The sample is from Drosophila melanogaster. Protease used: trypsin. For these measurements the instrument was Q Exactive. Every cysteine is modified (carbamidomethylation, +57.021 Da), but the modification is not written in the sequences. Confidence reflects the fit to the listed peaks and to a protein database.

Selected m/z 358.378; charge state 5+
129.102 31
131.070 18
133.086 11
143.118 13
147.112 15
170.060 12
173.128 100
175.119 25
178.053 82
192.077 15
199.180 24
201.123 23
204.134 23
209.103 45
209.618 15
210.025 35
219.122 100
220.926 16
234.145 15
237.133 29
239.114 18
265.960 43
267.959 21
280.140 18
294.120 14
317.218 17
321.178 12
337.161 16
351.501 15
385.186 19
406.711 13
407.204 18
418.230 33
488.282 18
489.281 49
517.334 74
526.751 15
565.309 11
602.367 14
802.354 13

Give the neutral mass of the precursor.
Using (m/z − 1.00728) × 5, the mass is 1786.854 Da.

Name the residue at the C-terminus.
Lysine [K].

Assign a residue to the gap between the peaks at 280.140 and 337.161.
The two peaks differ by 57.021; this matches glycine (G), residue mass 57.021.

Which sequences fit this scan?
AHAGQAVTHISCHPSSK (prob. 0.99)

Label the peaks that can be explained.
209.103 b2 | 418.230 y4 | 129.102 y1-H2O | 385.186 y10^3+ | 280.140 b3 | 239.114 y6^3+ | 337.161 b4 | 351.501 y9^3+ | 209.618 y4^2+ | 147.112 y1 | 526.751 y9^2+ | 234.145 y2 | 802.354 y7 | 321.178 y3

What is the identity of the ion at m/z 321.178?
Assignment for m/z 321.178: y3, i.e. the last 3 residues (SSK), charge 1+.

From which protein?
Uncharacterized protein (CG12608, C5I7E2), residues 128 to 144 (other genes whose proteins hold it: 17).

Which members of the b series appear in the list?
b2, b3 and b4.